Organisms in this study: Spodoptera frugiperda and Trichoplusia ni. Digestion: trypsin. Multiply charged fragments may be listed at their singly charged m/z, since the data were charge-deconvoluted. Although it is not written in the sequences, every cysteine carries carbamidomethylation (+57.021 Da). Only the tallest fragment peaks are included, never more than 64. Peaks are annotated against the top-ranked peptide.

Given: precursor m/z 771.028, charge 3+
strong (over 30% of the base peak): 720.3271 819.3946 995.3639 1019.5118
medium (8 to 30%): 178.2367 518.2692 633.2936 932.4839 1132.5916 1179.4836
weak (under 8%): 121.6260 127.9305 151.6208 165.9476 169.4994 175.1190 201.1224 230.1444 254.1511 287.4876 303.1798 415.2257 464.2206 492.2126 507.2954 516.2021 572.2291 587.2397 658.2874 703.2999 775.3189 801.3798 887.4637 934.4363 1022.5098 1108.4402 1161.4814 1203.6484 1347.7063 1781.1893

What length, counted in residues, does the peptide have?
22 residues.

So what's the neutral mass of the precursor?
(m/z − 1.00728) × 3 = 2310.062 Da.

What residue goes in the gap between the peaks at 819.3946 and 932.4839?
The spacing comes out at 113.0893. That corresponds to leucine or isoleucine (L/I), residue mass 113.0841.

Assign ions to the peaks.
y1 = 175.12, internal-LS = 201.12, y2 = 303.18, a5 = 464.22, b5 = 492.21, y4 = 518.27, y5 = 633.29, y6-NH3 = 703.30, y6 = 720.33, y7-H2O = 801.38, y7 = 819.39, y8 = 932.48, b10 = 995.36, y9 = 1019.51, b11 = 1108.44, y10 = 1132.59, b12-H2O = 1161.48, b12 = 1179.48

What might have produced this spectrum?
SSM(ox)GLDGESDLALSLVSDNTQR
Certainty: 0.99